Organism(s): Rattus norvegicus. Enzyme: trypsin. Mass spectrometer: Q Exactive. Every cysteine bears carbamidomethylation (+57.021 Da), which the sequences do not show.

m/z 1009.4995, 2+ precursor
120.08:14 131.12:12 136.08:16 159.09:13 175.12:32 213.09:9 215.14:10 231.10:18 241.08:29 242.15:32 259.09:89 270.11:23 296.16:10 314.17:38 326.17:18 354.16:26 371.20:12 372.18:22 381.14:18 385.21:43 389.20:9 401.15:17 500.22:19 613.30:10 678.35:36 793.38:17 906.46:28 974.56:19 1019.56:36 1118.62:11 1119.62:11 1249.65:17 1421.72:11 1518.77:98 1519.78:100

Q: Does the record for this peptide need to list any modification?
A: No, nothing to report.

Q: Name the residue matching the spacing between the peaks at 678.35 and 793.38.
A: The observed gap, 115.03, agrees with the residue mass of aspartate (D), 115.03.

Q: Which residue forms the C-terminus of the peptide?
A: R (arginine).

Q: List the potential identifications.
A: EEIQPGDMVIIDQFIDR
P(correct): 99%
Also possible: -

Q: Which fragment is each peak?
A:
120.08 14 immonium F
131.12 12 unknown
136.08 16 unknown
159.09 13 unknown
175.12 32 y1+
213.09 9 unknown
215.14 10 unknown
231.10 18 a2+
241.08 29 b2-H2O+
242.15 32 int(IQ)
259.09 89 b2+
270.11 23 int(PGD)
296.16 10 unknown
314.17 38 unknown
326.17 18 unknown
354.16 26 b3-H2O+
371.20 12 unknown
372.18 22 b3+
381.14 18 unknown
385.21 43 unknown
389.20 9 unknown
401.15 17 int(PGDM)
500.22 19 int(PGDMV)
613.30 10 int(PGDMVI)
678.35 36 y5+
793.38 17 y6+
906.46 28 y7+
974.56 19 unknown
1019.56 36 y8+
1118.62 11 y9+
1119.62 11 y9+ isotope
1249.65 17 y10+
1421.72 11 y12+
1518.77 98 y13+
1519.78 100 y13+ isotope

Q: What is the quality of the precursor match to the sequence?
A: The expected m/z is 1009.4986, making the error +0.9 ppm.